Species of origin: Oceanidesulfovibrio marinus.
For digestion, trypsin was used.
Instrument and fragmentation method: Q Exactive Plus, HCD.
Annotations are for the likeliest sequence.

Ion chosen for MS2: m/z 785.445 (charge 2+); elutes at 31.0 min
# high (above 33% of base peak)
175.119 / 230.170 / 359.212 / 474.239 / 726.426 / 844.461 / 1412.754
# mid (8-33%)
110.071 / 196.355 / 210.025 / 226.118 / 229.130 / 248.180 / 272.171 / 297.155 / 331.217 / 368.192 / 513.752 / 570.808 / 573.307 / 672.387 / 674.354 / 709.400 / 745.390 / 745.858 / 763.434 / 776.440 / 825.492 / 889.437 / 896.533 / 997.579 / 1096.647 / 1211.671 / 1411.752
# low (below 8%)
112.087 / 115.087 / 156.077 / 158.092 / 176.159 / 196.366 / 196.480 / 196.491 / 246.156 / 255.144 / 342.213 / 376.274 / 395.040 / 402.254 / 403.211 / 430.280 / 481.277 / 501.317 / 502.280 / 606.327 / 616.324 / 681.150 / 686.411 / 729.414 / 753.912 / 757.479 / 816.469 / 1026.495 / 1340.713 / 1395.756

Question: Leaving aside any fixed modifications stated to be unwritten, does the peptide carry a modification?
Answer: Yes, namely a TMT 6/10/11-plex tag on the N-terminus.

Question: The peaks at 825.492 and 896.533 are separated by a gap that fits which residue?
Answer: The spacing comes out at 71.041. That corresponds to alanine (A), residue mass 71.037.

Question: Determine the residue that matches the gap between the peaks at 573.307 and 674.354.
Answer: gap=101.047; residue=threonine (T); residue mass=101.048

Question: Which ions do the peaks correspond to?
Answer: 175.119 y1 +R, 246.156 y2 +A, 430.280 y4 +AL, 501.317 y5 +A, 726.426 y7 +PQ, 825.492 y8 +V, 896.533 y9 +A, 997.579 y10 +T, 1096.647 y11 +V, 359.212 b1 +[TMT6plex]-E, 474.239 b2 +D, 573.307 b3 +V, 674.354 b4 +T, 745.390 b5 +A, 844.461 b6 +V, 1395.756 b12, 158.092 y1-NH3, 229.130 y2-NH3, 342.213 y3-NH3, 709.400 y7-NH3, 331.217 a1, 816.469 a6, 776.440 parent-H2O 2+, 226.118 internal PQ, 297.155 internal PQA, 368.192 internal PQAA, 481.277 internal PQAAL, 112.087 Imm-R-NH3, 230.170 intact tag

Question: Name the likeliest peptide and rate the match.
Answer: {"[TMT6plex]-EDVTAVPQAALAR": "99%"}

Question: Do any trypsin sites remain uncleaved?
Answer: No missed sites.

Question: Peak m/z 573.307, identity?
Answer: m/z 573.307 is assigned as b3, that is, the first 3 residues (EDV), charge 1+.